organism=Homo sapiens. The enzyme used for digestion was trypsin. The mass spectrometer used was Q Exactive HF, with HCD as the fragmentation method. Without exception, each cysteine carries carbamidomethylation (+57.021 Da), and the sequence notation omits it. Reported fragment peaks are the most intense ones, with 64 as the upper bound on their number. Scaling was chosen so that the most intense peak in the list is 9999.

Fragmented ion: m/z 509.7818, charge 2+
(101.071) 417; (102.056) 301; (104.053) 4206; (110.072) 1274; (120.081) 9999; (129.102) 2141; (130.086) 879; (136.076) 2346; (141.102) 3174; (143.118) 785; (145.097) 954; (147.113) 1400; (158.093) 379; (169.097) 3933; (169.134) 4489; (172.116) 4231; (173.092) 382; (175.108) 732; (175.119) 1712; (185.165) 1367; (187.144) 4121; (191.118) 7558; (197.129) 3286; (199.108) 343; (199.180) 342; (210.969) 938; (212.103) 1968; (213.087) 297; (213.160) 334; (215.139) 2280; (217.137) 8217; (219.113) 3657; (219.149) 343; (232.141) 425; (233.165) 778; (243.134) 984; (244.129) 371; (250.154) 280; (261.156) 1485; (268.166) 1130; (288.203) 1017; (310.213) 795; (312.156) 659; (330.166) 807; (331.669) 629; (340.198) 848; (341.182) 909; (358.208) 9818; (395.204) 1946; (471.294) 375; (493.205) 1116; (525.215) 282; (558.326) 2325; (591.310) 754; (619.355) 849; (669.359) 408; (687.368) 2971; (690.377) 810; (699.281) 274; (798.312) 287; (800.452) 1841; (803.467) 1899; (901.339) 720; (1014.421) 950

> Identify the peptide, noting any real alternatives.
1. AFIESLPNK | 0.99

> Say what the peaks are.
120.081 imm. F
358.208 y3
191.118 a2
219.113 b2
687.368 y6
558.326 y5
129.102 y1-H2O
800.452 y7
261.156 y2
147.113 y1
341.182 y3-NH3
130.086 y1-NH3
340.198 y3-H2O
330.166 internal IES
312.156 internal IES-H2O
669.359 y6-H2O
471.294 y4
244.129 y2-NH3
102.056 imm. E

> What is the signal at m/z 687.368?
What appears at m/z 687.368 is y6, namely the last 6 residues (ESLPNK), charge 1+.

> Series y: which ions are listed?
y1, y2, y3, y4, y5, y6 and y7.